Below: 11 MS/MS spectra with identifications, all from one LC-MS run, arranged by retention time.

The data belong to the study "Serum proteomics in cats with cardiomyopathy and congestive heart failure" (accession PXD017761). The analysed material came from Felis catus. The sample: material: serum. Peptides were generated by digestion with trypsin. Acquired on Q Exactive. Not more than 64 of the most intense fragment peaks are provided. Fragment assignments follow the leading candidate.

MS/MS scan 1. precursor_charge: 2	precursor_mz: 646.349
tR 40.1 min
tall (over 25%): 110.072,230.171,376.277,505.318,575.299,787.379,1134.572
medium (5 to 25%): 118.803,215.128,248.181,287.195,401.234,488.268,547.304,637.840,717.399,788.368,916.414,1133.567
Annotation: tag ion = 230.171, b(1) = 287.195, y(1) = 376.277, b(2) = 401.234, b(3) = 488.268, y(2) = 505.318, a(4) = 547.304, b(4) = 575.299, precursor-NH3++ = 637.840, y(4) = 717.399, b(6) = 787.379, b(7) = 916.414
Proposed peptide: [TMT6plex]-GNSSPDEK[TMT6plex], probability 0.99

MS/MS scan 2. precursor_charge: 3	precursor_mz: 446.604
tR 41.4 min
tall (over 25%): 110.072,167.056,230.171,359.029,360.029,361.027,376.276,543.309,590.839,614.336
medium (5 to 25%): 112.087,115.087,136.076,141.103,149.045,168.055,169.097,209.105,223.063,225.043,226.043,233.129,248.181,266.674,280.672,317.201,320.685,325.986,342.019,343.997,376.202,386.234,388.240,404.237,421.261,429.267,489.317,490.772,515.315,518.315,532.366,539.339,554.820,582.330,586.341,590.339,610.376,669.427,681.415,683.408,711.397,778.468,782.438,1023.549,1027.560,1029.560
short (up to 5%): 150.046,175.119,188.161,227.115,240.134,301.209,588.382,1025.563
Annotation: immonium R-NH3 = 112.087, immonium Y = 136.076, tag ion = 230.171, int PAA = 240.134, b(3)++ = 280.672, b(1) = 317.201, b(4)-NH3++ = 320.685, y(1) = 376.276, b(2) = 404.237, y(2) = 539.339, b(3)-NH3 = 543.309, y(3) = 610.376, y(4) = 681.415, b(5)-NH3 = 711.397, y(5) = 778.468, b(6)-NH3 = 782.438
Proposed peptide: [TMT6plex]-SSRPAAYK[TMT6plex], probability 0.99

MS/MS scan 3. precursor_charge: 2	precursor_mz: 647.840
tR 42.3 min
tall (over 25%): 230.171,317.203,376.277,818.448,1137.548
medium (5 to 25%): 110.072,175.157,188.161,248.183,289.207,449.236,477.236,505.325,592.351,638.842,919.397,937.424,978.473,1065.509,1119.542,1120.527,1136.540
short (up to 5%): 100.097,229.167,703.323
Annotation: tag ion = 230.171, a(1) = 289.207, b(1) = 317.203, y(1) = 376.277, a(2) = 449.236, b(2) = 477.236, y(2) = 505.325, y(3) = 592.351, precursor-H2O++ = 638.842, b(4) = 703.323, y(5) = 818.448, b(6) = 919.397, y(6) = 978.473
Proposed peptide: [TMT6plex]-SC[Carbamidomethyl]PESEK[TMT6plex], probability 0.99

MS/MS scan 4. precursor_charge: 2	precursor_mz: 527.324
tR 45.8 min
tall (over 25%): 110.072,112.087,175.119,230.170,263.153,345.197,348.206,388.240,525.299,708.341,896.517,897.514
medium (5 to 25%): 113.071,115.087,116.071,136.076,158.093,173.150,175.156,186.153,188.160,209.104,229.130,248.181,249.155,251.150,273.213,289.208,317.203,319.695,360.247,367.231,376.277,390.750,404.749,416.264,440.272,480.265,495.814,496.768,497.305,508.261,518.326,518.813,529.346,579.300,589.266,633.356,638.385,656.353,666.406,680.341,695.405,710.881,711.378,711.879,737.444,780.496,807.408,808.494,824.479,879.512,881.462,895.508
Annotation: immonium H = 110.072, immonium R-NH3 = 112.087, y(1)-NH3 = 158.093, y(1) = 175.119, int AH = 209.104, y(2)-NH3 = 229.130, tag ion = 230.170, int HL = 251.150, a(1) = 289.208, b(1) = 317.203, b(4)++ = 319.695, b(5)++ = 348.206, a(2) = 360.247, b(2) = 388.240, b(6)++ = 404.749, y(4) = 416.264, a(3) = 497.305, precursor-NH3++ = 518.813, b(3) = 525.299, y(5) = 529.346, b(4) = 638.385, y(6) = 666.406, b(5) = 695.405, y(7) = 737.444, a(6) = 780.496, b(6) = 808.494
Proposed peptide: [TMT6plex]-SAHLGLAR, probability 0.99

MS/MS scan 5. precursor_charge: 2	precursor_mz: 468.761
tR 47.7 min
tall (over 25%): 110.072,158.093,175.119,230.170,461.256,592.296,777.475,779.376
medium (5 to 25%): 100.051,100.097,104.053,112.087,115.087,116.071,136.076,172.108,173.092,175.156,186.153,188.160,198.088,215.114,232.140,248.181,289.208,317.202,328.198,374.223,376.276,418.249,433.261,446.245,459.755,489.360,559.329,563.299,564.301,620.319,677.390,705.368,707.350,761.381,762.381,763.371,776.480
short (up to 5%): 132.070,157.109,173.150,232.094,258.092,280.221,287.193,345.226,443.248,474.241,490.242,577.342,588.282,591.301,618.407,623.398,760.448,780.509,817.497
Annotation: immonium M = 104.053, immonium R-NH3 = 112.087, y(1)-H2O = 157.109, y(1)-NH3 = 158.093, y(1) = 175.119, y(2)-NH3 = 215.114, tag ion = 230.170, y(2) = 232.140, a(1) = 289.208, b(1) = 317.202, y(3)-NH3 = 328.198, y(3) = 345.226, b(2) = 374.223, a(3) = 433.261, b(3)-H2O = 443.248, precursor-H2O++ = 459.755, b(3) = 461.256, y(5) = 563.299, a(4) = 564.301, b(4) = 592.296, y(6) = 620.319
Proposed peptide: [TMT6plex]-SGSMLGR, probability 0.99

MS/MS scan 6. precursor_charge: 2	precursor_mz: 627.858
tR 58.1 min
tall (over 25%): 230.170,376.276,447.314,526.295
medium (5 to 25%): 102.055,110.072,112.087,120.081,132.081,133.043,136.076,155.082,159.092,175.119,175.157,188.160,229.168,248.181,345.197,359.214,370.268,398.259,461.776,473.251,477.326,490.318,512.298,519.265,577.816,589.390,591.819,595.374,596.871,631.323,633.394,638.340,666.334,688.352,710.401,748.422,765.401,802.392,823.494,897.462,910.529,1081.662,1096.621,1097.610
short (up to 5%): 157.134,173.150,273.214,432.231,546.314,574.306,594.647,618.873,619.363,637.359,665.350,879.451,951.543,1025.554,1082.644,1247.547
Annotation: immonium F = 120.081, tag ion = 230.170, b(1) = 345.197, y(1) = 376.276, b(2) = 432.231, y(2) = 490.318, b(3) = 519.265, y(3) = 589.390, a(4) = 638.340, b(4) = 666.334, b(5) = 765.401, y(5) = 823.494, b(6) = 879.451, y(6) = 910.529
Proposed peptide: [TMT6plex]-DSSFVNK[TMT6plex], probability 0.99

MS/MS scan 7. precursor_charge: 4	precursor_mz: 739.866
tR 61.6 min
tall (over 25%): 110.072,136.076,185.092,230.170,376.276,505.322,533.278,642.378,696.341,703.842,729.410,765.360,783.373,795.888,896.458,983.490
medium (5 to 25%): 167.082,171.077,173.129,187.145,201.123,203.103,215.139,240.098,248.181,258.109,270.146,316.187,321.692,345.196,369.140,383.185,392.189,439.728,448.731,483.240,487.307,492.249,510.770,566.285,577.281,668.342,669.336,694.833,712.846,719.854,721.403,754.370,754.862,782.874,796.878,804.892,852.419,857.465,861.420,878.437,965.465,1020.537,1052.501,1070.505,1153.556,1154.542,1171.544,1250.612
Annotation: immonium H = 110.072, immonium Y = 136.076, int SL-CO = 173.129, int TL-CO = 187.145, int SL = 201.123, int TL = 215.139, tag ion = 230.170, int TLT = 316.187, y(3)++ = 321.692, b(1) = 345.196, y(1) = 376.276, y(2)-H2O = 487.307, y(2) = 505.322, y(6)++ = 510.770, b(3) = 533.278, y(7)-H2O++ = 566.285, y(3) = 642.378, a(4) = 668.342, y(9)++ = 669.336, b(4) = 696.341, y(10)-H2O++ = 703.842, y(10)++ = 712.846, y(4) = 729.410, y(18)+++ = 754.370, b(5)-H2O = 765.360, b(5) = 783.373, y(5) = 857.465, b(6) = 896.458, b(7) = 983.490, y(6) = 1020.537, b(9)-H2O = 1153.556, y(8) = 1250.612
Proposed peptide: [TMT6plex]-DSTYSLSSTLTM[Oxidation]SSTEYQSHEK[TMT6plex], probability 0.90

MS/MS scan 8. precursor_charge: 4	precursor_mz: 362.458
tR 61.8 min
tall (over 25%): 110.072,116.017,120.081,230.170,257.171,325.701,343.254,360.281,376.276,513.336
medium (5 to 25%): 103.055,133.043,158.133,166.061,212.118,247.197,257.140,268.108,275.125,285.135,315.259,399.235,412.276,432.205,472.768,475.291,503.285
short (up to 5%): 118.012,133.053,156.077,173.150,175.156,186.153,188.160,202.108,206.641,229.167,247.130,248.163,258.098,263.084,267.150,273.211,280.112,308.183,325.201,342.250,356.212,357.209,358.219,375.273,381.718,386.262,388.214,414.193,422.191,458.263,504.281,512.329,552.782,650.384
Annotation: immonium H = 110.072, immonium F = 120.081, immonium C(cam) = 133.043, tag ion = 230.170, int HH-CO = 247.130, int FH-CO = 257.140, y(2)++ = 257.171, int HH = 275.125, int FH = 285.135, a(1) = 315.259, y(3)++ = 325.701, b(1) = 343.254, y(1) = 376.276, y(4)++ = 399.235, int FHH = 422.191, int FFH = 432.205, y(5)++ = 472.768, a(2) = 475.291, b(2) = 503.285, y(2) = 513.336, y(6)++ = 552.782
Proposed peptide: [TMT6plex]-LC[Carbamidomethyl]FFHHK[TMT6plex], probability 0.99

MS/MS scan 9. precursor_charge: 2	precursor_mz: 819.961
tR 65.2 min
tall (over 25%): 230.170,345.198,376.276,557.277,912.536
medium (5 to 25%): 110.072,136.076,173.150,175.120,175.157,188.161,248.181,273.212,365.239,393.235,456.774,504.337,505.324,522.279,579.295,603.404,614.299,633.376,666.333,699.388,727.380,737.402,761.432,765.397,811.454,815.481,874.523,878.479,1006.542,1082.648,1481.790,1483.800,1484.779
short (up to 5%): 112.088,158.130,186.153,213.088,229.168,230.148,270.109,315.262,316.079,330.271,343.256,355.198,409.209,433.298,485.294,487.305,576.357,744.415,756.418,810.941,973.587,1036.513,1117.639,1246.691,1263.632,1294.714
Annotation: immonium Y = 136.076, tag ion = 230.170, a(1) = 365.239, y(1) = 376.276, b(1) = 393.235, y(7)++ = 487.305, y(2) = 505.324, b(2) = 522.279, y(3) = 576.357, b(3) = 579.295, y(4) = 633.376, b(4) = 666.333, a(5) = 737.402, y(5)-NH3 = 744.415, y(5) = 761.432, b(5) = 765.397, precursor-H2O++ = 810.941, precursor-NH3++ = 811.454, y(6) = 874.523, b(6) = 878.479, y(7) = 973.587, b(7) = 1006.542, y(9) = 1117.639, y(10) = 1246.691, b(10) = 1263.632
Proposed peptide: [TMT6plex]-YEGSVLQGAEK[TMT6plex], probability 0.99

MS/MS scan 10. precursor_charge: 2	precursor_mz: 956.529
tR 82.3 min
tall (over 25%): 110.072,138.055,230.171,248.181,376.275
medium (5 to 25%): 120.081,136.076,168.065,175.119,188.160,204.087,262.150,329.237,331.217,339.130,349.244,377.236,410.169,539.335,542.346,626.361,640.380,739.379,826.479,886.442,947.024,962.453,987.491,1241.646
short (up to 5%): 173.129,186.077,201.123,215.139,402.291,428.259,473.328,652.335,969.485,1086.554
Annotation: immonium F = 120.081, immonium Y = 136.076, tag ion = 230.171, a(1) = 349.244, y(1) = 376.275, b(1) = 377.236, y(2) = 539.335, y(3) = 640.380, b(4) = 652.335, b(5) = 739.379, y(5) = 826.479, b(6) = 886.442, b(7)-H2O = 969.485, b(7) = 987.491, b(8) = 1086.554
Proposed peptide: [TMT6plex]-FTSSSFTVSVTYK[TMT6plex], probability 0.99

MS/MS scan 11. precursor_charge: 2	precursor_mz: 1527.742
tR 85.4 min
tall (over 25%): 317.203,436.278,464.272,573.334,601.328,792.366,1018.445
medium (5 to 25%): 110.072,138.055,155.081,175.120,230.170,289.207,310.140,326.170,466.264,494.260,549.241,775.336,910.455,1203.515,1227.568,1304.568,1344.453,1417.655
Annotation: immonium H = 110.072, y(1) = 175.120, tag ion = 230.170, a(1) = 289.207, b(1) = 317.203, int PDI = 326.170, a(2) = 436.278, b(2) = 464.272, int PPDIA = 494.260, y(4)-NH3 = 549.241, a(3) = 573.334, b(3) = 601.328, y(6)-NH3 = 775.336, y(6) = 792.366, b(6) = 910.455, y(8) = 1018.445, y(10) = 1203.515, y(21)++ = 1227.568, y(11) = 1304.568, y(12) = 1417.655
Proposed peptide: [TMT6plex]-SFHPPDIAVEWEITGQPEPENNYR, probability 0.90